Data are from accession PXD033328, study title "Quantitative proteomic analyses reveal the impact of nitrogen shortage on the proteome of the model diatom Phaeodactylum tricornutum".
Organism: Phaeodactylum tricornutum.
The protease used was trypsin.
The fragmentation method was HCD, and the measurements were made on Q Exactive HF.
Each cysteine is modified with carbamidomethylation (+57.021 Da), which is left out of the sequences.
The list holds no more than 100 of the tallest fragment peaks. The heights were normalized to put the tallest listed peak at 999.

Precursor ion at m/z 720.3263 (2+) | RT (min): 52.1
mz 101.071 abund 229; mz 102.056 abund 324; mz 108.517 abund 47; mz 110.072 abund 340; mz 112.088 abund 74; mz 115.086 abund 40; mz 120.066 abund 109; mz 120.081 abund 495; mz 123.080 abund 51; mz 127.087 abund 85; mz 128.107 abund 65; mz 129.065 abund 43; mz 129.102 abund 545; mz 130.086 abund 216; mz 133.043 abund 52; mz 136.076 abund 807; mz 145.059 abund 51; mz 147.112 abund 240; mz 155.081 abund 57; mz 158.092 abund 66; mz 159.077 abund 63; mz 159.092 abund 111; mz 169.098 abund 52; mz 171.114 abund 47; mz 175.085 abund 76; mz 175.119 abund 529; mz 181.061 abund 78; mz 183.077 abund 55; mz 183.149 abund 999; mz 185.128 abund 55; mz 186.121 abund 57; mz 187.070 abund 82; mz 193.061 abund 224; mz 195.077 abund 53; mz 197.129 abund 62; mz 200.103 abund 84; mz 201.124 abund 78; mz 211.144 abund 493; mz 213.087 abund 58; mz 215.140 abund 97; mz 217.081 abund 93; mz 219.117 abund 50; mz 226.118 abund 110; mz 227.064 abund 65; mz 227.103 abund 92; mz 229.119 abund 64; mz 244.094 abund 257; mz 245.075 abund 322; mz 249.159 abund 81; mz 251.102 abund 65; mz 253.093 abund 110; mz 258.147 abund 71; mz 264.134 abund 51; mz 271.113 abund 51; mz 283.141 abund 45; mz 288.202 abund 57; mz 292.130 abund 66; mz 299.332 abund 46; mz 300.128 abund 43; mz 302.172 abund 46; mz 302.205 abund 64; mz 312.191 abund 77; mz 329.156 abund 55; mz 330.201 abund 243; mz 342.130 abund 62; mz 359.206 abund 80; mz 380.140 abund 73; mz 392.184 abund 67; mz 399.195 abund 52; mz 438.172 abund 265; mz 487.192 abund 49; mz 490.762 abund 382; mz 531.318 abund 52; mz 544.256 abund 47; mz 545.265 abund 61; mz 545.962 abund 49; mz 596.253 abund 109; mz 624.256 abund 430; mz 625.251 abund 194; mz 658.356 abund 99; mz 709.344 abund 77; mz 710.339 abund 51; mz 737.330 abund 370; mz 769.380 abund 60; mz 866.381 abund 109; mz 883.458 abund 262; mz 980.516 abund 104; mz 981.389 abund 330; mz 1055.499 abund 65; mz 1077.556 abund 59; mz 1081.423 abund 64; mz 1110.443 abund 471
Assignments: {"101.071": "imm(Q)", "102.056": "y1-H2O", "110.072": "imm(H)", "120.066": "y1", "159.092": "imm(W)", "215.140": "y2-H2O", "253.093": "b2", "312.191": "y3-H2O", "330.201": "y3", "342.130": "internal DEP", "438.172": "b4", "487.192": "internal DGQW", "596.253": "a5", "624.256": "b5", "709.344": "a6", "737.330": "b6", "866.381": "b7", "981.389": "b8", "1110.443": "b9"}
Rank 1: HDGQWIEDEPIT [confident, 99%]
Formula: C63H90N16O23
Precursor error: +1.1 ppm
Cleavages seen: 8 of 11
Protein match: Uncharacterized protein (PHATRDRAFT_10781, B7FU67)
Protein positions: 149-160
Taxon: Phaeodactylum tricornutum
Measured neutral mass: 1438.638 Da